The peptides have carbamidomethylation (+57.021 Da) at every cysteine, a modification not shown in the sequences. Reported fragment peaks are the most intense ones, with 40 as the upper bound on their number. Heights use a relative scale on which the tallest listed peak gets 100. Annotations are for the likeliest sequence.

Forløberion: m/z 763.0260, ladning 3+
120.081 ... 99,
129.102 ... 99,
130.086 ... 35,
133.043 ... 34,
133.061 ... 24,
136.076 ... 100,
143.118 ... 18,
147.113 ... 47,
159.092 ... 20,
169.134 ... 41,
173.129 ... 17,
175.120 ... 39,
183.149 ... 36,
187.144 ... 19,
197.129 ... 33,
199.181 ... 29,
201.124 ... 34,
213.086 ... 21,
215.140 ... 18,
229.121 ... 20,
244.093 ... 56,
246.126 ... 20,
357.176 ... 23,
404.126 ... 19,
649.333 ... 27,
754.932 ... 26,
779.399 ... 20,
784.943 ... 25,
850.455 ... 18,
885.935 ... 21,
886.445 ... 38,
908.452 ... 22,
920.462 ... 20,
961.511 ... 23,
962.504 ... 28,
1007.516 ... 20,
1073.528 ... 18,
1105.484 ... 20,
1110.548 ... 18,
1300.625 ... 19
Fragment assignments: 175.120 [y1 +R], 908.452 [y7], 1007.516 [y8 +V], 885.935 [y15++], 244.093 [b2 +DQ], 404.126 [b3 +C], 649.333 [y5-NH3], 120.081 [immonium F], 133.043 [immonium C(cam)], 136.076 [immonium Y]
Candidate peptides:
  DQCIVDGLSYEVNQEFSKR (probable, 90%)
Mass error: -1.1 ppm | Cleavages seen: 6 of 18 | Protein: Fibronectin (fn1b, A0A8C4NUH6) | Order taken from the database: D1-Q2, V5-E11, N13-K18

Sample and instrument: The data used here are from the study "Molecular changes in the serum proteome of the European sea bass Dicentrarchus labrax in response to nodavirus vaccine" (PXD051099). organism=Dicentrarchus labrax. Recorded for this sample: material: blood serum. The proteins were cleaved with trypsin. The peptides were measured on Orbitrap Exploris 480.